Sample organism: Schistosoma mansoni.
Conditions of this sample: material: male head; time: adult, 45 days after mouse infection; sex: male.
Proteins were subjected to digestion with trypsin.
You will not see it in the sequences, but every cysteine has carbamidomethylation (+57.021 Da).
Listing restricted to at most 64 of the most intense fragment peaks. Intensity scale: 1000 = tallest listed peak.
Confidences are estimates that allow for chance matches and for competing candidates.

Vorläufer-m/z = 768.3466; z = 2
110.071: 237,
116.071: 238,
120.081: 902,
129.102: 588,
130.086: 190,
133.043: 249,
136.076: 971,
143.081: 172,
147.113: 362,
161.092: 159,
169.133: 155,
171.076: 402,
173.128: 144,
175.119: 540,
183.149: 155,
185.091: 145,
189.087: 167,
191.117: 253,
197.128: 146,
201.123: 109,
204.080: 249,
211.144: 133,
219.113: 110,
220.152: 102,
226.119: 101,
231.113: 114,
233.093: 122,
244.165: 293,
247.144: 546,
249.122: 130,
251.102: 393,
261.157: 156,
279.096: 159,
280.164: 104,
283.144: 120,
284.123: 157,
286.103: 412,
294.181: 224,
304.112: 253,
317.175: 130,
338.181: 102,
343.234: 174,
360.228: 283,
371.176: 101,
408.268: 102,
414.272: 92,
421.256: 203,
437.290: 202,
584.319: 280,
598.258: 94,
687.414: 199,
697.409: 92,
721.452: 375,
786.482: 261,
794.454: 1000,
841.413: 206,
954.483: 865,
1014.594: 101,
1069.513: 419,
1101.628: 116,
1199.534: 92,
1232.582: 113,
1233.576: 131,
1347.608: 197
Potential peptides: {"STDYDCPIYFVR": "almost certain, 99%"}
Mods: only the fixed ones; Chemical formula: C69H98N16O22S; Theoretical neutral mass: 1534.6762 Da; Mass error: +1.6 ppm; Share of listed intensity explained: 52%; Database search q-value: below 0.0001; From protein: 2-phosphoxylose phosphatase 1 (A0A3Q0KN94); Position in protein: 213-224; Measured neutral mass: 1534.679 Da
Peak annotations:
120.081 Imm-F
133.043 Imm-C(cam)
136.076 Imm-Y
161.092 a2
171.076 b2-H2O
175.119 y1
183.149 int. PI-CO
189.087 b2
211.144 int. PI
247.144 int. FV
279.096 int. DY
286.103 b3-H2O
304.112 b3
371.176 int. CPI
421.256 y3
584.319 y4
697.409 y5
794.454 y6
954.483 y7
1069.513 y8
1232.582 y9
1233.576 y9 iso1
1347.608 y10
Probably mixed in: YSANSDIVVITAGAR/2 at m/z 768.91, with b2 251.102, y7 687.414, y8 786.482, y10 1014.594, y11 1101.628